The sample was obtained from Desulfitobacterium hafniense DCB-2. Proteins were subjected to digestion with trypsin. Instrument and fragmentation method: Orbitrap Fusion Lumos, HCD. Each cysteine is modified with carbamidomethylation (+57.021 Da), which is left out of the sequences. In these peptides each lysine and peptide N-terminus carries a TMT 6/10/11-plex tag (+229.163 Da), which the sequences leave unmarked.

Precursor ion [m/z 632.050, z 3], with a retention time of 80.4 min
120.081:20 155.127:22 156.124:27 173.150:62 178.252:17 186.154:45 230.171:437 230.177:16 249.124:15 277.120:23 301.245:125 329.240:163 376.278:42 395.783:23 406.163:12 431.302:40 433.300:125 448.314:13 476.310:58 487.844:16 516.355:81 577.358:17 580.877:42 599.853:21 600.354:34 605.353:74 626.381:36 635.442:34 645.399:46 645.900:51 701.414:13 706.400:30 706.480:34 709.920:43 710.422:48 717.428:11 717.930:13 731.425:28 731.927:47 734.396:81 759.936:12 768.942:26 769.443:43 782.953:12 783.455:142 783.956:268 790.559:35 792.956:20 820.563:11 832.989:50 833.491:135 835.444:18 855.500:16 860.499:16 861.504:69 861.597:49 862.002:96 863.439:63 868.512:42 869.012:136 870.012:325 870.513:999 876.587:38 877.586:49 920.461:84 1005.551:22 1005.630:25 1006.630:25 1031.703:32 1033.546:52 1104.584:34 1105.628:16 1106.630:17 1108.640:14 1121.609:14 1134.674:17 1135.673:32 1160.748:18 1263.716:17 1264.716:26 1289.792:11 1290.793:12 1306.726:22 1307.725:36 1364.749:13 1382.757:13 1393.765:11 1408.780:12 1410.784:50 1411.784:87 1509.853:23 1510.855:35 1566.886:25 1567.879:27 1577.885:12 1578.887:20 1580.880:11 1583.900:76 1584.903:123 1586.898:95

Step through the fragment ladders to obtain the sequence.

The precursor appears at m/z 632.050 with charge 3+; its neutral mass is 1893.128 Da.

y ions in order from the C-terminus, measured from water plus a proton (19.018):
y1 376.278: +357.260 = K(+229.16)
y2 433.300: +57.022 = G
y3 790.559: +357.259 = K(+229.16)
y4 861.597: +71.038 = A
y6 1031.703: +170.106 = a mass that would fit A + V, or G + L/I
y7 1160.748: +129.045 = E
y8 1289.792: +129.044 = E
The last y ion falls 604.34 short of MH+, which corresponds to a stretch that the mass alone does not identify

b series, read from the N-terminus, beginning at a proton (1.007):
b1 329.240: +328.233 = V with the terminal +229.16
b2 476.310: +147.070 = F
b3 605.353: +129.043 = E
b4 734.396: +129.043 = E
b5 863.439: +129.043 = E
b6 920.461: +57.022 = G
b7 1033.546: +113.085 = L/I
b8 1104.584: +71.038 = A
End of the b ladder to MH+ - H2O: 771.54 = a stretch that the mass alone does not identify

The spectrum is assigned to VFEEEGLAKGK, calculated mass 1893.118 Da. Caveat: nothing in these steps tells L from I.

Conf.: 99%
Annotated peaks: 120.081 -> imm(F), 230.171 -> intact tag, 301.245 -> a1, 329.240 -> b1, 376.278 -> y1, 395.783 -> y3(2+), 406.163 -> internal-FEE, 431.302 -> y4(2+), 433.300 -> y2, 448.314 -> a2, 476.310 -> b2, 487.844 -> y5(2+), 516.355 -> y6(2+), 577.358 -> a3, 580.877 -> y7(2+), 605.353 -> b3, 645.399 -> y8(2+), 645.900 -> y8(2+) M+1, 706.400 -> a4, 709.920 -> y9(2+), 710.422 -> y9(2+) M+1, 731.425 -> b9(2+), 731.927 -> b9(2+) M+1, 734.396 -> b4, 759.936 -> b10(2+), 783.455 -> y10(2+), 783.956 -> y10(2+) M+1, 790.559 -> y3, 835.444 -> a5, 861.597 -> y4, 863.439 -> b5, 920.461 -> b6, 1005.551 -> a7, 1031.703 -> y6, 1033.546 -> b7, 1104.584 -> b8, 1160.748 -> y7, 1289.792 -> y8, 1290.793 -> y8 M+1